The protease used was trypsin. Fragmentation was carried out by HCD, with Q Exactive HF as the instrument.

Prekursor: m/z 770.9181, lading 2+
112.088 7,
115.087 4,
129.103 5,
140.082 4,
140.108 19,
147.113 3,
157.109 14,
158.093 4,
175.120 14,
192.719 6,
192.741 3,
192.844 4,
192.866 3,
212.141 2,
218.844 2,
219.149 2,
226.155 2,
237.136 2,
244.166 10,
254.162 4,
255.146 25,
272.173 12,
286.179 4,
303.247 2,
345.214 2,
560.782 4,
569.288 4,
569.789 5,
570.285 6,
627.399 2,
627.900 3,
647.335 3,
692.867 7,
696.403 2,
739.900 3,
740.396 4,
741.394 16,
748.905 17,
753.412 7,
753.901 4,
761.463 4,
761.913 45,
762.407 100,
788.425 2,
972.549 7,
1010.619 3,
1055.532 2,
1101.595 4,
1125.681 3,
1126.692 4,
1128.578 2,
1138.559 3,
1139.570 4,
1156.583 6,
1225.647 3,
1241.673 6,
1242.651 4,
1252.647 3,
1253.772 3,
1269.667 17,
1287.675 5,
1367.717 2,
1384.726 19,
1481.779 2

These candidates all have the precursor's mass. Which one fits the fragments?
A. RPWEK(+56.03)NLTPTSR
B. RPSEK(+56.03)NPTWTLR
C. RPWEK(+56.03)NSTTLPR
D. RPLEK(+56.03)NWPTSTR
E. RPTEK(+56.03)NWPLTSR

Option C.

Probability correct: 0.90
Labelled peaks:
- 112.088: imm. R-NH3
- 157.109: y1-H2O
- 158.093: y1-NH3
- 175.120: y1
- 237.136: b2-NH3
- 254.162: b2
- 255.146: y2-NH3
- 272.173: y2
- 569.288: b4
- 569.789: b9-H2O++
- 570.285: b9-NH3++
- 692.867: y11++
- 753.412: b5
- 761.913: p-H2O++
- 762.407: p-NH3++
- 788.425: y7
- 972.549: y8
- 1055.532: b8
- 1101.595: y9
- 1128.578: a9
- 1138.559: b9-H2O
- 1139.570: b9-H2O 13C
- 1156.583: b9
- 1241.673: a10
- 1252.647: b10-NH3
- 1269.667: b10
- 1287.675: y10
- 1367.717: y11-NH3
- 1384.726: y11